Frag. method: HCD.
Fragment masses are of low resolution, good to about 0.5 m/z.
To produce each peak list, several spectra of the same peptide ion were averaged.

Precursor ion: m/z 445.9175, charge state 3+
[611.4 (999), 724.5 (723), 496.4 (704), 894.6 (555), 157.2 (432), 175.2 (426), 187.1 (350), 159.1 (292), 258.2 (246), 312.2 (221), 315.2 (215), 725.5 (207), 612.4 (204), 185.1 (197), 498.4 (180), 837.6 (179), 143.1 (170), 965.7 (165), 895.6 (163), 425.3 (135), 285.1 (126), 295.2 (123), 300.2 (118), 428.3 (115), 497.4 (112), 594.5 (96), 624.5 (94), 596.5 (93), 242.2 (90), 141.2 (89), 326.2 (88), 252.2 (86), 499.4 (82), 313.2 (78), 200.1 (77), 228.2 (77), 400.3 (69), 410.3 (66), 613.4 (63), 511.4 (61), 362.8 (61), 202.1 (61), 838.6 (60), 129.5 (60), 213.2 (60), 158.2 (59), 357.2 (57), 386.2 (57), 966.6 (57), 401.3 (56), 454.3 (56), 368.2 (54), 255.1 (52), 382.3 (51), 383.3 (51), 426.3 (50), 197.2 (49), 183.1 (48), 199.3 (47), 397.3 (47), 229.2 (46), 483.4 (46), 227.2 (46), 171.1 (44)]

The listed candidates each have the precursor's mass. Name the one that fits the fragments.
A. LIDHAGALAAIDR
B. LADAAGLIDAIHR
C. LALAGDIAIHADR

The answer is B.

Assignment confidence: high
Peak identities: 157.2 (a2 or y1-H2O); 175.2 (y1); 185.1 (b2); 213.2 (y3++); 295.2 (y2-NH3); 300.2 (b3); 312.2 (y2); 362.8 (y6++); 410.3 (y7-H2O++); 425.3 (y3); 426.3 (y3 iso1); 483.4 (y9++); 496.4 (y4); 497.4 (y4 iso1); 611.4 (y5); 724.5 (y6); 837.6 (y7); 838.6 (y7 iso1); 894.6 (y8); 895.6 (y8 iso1); 965.7 (y9); 966.6 (y9 iso1)